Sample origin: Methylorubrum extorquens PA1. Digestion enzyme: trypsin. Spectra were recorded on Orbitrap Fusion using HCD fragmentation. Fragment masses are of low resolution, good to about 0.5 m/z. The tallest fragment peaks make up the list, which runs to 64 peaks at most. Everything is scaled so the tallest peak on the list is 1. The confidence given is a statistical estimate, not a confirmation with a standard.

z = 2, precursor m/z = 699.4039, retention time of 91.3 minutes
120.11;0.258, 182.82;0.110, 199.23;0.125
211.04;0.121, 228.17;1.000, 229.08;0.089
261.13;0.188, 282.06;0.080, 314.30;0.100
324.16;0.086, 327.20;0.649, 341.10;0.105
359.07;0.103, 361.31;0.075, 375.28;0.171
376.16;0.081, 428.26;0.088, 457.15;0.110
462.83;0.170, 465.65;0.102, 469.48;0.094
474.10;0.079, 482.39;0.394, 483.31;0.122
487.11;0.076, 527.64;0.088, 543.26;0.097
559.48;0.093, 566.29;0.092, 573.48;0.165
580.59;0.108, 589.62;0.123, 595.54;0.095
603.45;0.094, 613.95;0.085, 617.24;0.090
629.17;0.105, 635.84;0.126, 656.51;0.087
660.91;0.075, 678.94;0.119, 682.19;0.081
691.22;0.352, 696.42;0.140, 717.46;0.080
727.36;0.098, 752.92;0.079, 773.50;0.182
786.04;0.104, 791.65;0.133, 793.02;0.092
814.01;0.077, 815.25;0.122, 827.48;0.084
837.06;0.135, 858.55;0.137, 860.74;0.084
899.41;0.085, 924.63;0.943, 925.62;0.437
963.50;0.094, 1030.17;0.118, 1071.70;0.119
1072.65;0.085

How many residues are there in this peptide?
Its length is 12 residues.

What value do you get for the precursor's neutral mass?
1396.793 Da, the result of (m/z minus 1.00728) times 2.

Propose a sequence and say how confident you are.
{"LNVFPMTLPPLR": "confident"}

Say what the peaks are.
b2: 228.17
y8: 924.63
b3: 327.20
y8 isotope: 925.62
y4: 482.39
immonium F: 120.11
y8²⁺: 462.83
y6: 696.42
y4 isotope: 483.31
y9: 1071.70
y5: 595.54
y9 isotope: 1072.65
y7: 827.48

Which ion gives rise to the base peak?
The peak at m/z 228.17 comes from b2, that is, the first 2 residues (LN), charge 1+.

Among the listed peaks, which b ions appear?
b2 and b3.

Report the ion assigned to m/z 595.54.
Peak at m/z 595.54, assigned y5: the last 5 residues (LPPLR), charge 1+.

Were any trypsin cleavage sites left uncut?
No.